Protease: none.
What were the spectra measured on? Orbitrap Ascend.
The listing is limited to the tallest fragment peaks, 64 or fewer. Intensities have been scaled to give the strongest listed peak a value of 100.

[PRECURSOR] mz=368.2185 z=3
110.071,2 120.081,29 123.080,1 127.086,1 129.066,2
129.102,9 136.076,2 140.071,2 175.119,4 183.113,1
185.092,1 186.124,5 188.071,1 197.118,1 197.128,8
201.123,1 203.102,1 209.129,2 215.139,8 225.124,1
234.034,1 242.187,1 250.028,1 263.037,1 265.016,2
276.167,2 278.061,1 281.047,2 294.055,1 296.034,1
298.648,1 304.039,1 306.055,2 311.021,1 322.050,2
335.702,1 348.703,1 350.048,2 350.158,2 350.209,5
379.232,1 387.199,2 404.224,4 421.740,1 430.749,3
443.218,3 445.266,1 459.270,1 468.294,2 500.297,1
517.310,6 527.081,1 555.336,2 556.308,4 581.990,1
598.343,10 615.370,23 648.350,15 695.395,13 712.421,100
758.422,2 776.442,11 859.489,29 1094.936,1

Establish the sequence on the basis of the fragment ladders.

The precursor ion (m/z 368.2185, charge 3+) has a neutral mass of 1101.634 Da.

With water plus a proton (19.018) as the starting point, the y ladder from the C-terminus reads:
y1 175.119: +156.101 = R
y2 276.167: +101.048 = T
y3 404.224: +128.057 = Q
y4 517.310: +113.086 = L/I
y5 648.350: +131.040 = M
y6 776.442: +128.092 = K
From the final y ion to the full peptide (MH+): 326.20 = an unassigned stretch

What the steps support is {326.20}KMLQTR; they leave the rest open. L = Leu or Ile.

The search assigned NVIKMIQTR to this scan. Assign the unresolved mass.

Gap 326.20 -> NVI (326.195)
Total: 1101.633 Da calculated, 1101.634 Da from the precursor.

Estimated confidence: secure, 99%
Assignments:
- 175.12: y1
- 276.17: y2
- 404.22: y3
- 517.31: y4
- 648.35: y5
- 776.44: y6
- 445.27: y7^2
- 350.21: b6^2
- 387.20: y3-NH3
- 758.42: y6-H2O
- 186.12: a2